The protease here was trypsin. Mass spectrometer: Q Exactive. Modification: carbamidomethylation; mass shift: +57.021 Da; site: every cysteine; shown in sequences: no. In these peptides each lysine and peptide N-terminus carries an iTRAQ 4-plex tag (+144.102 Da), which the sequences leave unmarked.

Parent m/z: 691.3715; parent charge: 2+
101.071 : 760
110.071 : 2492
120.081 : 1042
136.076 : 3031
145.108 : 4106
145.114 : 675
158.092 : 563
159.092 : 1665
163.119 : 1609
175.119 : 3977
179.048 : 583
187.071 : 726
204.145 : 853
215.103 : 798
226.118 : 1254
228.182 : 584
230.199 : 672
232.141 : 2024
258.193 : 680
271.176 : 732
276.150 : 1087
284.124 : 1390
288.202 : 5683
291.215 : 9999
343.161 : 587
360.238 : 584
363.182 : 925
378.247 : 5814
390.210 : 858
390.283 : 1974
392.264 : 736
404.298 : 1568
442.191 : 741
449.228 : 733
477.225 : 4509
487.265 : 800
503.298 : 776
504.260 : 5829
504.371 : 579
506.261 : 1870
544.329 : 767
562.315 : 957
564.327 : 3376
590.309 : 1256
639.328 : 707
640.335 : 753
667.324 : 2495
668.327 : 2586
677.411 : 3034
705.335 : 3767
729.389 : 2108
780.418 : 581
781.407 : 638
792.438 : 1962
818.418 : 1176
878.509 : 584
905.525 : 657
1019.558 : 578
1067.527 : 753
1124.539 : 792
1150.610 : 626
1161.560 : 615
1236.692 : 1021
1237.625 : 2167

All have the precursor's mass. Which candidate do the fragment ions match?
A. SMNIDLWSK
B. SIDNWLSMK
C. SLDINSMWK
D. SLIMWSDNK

A, namely SMNIDLWSK. Matched b and y fragment ions: 14 for A, 3 for B, 3 for C and 3 for D.

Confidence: firm, 99%
Peak annotations:
145.108  intact tag
159.092  Imm-W
204.145  a1
232.141  b1
291.215  y1
343.161  int(NID)
360.238  y2-H2O
363.182  b2
378.247  y2
449.228  a3
477.225  b3
562.315  a4
564.327  y3
590.309  b4
677.411  y4
705.335  b5
792.438  y5
818.418  b6
905.525  y6
1019.558  y7
1150.610  y8